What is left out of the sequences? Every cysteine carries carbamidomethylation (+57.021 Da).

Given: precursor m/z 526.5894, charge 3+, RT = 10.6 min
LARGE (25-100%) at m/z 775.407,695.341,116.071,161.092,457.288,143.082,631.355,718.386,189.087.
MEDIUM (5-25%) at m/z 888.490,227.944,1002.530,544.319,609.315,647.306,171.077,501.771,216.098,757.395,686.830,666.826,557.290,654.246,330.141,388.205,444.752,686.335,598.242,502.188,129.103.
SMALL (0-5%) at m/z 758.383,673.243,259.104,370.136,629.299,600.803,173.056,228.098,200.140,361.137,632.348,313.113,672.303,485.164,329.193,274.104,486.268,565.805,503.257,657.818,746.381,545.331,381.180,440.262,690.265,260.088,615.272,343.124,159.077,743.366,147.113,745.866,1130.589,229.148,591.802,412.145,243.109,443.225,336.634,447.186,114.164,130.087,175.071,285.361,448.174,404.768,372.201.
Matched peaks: 147.11 [y1] | 457.29 [y4] | 229.15 [y4(2+)] | 544.32 [y5] | 631.36 [y6] | 718.39 [y7] | 775.41 [y8] | 388.21 [y8(2+)] | 888.49 [y9] | 444.75 [y9(2+)] | 1002.53 [y10] | 501.77 [y10(2+)] | 1130.59 [y11] | 565.81 [y11(2+)] | 609.32 [y12(2+)] | 666.83 [y13(2+)] | 695.34 [y14(2+)] | 745.87 [y15(2+)] | 189.09 [b2] | 361.14 [b4] | 448.17 [b5] | 690.27 [b7] | 129.10 [y1-H2O] | 130.09 [y1-NH3] | 440.26 [y4-NH3] | 757.40 [y8-H2O] | 758.38 [y8-NH3] | 557.29 [y11-NH3(2+)] | 600.80 [y12-NH3(2+)] | 657.82 [y13-H2O(2+)] | 686.34 [y14-H2O(2+)] | 686.83 [y14-NH3(2+)] | 171.08 [b2-H2O] | 228.10 [b3-H2O] | 343.12 [b4-H2O] | 673.24 [b7-NH3] | 161.09 [a2] | 159.08 [internal TG] | 173.06 [internal GD] | 175.07 [internal SS] | 216.10 [internal SQ] | 243.11 [internal QN] | 260.09 [internal GDS] | 274.10 [internal TGD] | 330.14 [internal SQN] | 443.23 [internal SQNL]
Interpretation: STGDSQNLGSSSPGRK
Confidence: secure, 99%
Modifications: none
Formula: C61H104N22O27
Intensity explained: 73%
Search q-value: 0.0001
Protein's organism: Mus musculus
Neutral mass: 1576.746 Da
Order not fixed by the main ion series: P13-R15

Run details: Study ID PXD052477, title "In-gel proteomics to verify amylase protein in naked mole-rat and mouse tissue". The study's record names Mus musculus and Heterocephalus glaber. Recorded for this sample: extract: in-gel tryptic digest. Protease used: trypsin. Fragment spectra were generated by HCD and measured on Orbitrap Exploris 480.